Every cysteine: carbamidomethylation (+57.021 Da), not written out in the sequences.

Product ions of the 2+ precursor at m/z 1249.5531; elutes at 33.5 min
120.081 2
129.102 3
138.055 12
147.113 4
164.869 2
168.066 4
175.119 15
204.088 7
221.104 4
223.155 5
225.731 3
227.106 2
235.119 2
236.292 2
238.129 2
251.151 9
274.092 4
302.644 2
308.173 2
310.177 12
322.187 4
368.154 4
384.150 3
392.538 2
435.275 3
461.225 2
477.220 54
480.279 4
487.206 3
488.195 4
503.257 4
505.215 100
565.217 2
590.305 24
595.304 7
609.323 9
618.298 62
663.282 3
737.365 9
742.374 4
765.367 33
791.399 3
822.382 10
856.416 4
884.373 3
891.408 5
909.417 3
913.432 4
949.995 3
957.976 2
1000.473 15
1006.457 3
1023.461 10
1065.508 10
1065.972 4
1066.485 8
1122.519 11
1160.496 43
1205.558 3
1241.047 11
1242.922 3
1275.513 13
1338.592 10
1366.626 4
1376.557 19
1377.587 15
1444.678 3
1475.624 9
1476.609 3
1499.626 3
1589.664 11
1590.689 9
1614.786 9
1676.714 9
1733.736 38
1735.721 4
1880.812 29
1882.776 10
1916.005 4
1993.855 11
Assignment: (pyro)-QQQHLFGSNVTDCSGNFCLFR
Assignment confidence: 0.99
Formula: C107H156N32O34S2
Calculated mass: 2497.0903 Da
Mass error: +0.5 ppm
Bonds covered: 18 of 20
Taxon: Homo sapiens
Order not fixed by the main ion series: Q1-Q3
Identified fragments: 120.081 -> immonium F, 175.119 -> y1, 223.155 -> int. HL-28, 251.151 -> int. HL, 322.187 -> y2, 368.154 -> b3, 435.275 -> y3, 477.220 -> a4, 487.206 -> b4-18, 488.195 -> b4-17, 505.215 -> b4, 590.305 -> a5, 595.304 -> y4, 618.298 -> b5, 742.374 -> y5, 765.367 -> b6, 822.382 -> b7, 856.416 -> y6, 891.408 -> b8-18, 909.417 -> b8, 913.432 -> y7, 1000.473 -> y8, 1006.457 -> b9-17, 1023.461 -> b9, 1065.972 -> y18^2, 1122.519 -> b10, 1160.496 -> y9, 1205.558 -> b11-18, 1241.047 -> parent-17^2, 1275.513 -> y10, 1338.592 -> b12, 1376.557 -> y11, 1475.624 -> y12, 1589.664 -> y13, 1676.714 -> y14, 1733.736 -> y15, 1880.812 -> y16, 1993.855 -> y17

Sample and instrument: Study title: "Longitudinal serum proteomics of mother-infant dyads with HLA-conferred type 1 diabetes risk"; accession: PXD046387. Derived from Homo sapiens. Conditions of this sample: material: serum; clinical group: HLA-conferred type 1 diabetes risk. Proteolysis: trypsin. Acquired on Q Exactive HF with HCD.